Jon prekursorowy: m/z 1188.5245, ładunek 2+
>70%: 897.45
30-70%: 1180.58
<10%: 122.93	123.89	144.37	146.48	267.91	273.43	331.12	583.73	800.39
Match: GESTDGSGVEYNPWPSFNFTGK - 60%
Fragment assignments:
- y7, 800.39
- y8, 897.45
- y10, 1180.58

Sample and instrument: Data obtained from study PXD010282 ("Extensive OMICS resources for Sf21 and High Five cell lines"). The study covers Spodoptera frugiperda and Trichoplusia ni. Experimental condition: strain: High Five; material: cells; extract: tryptic peptides, high pH reversed-phase prefractionated; method: MaxQuant Andromeda peak list, HCD FTMS. Digestion was done with trypsin. Multiply charged fragments may be listed at their singly charged m/z, since the data were charge-deconvoluted.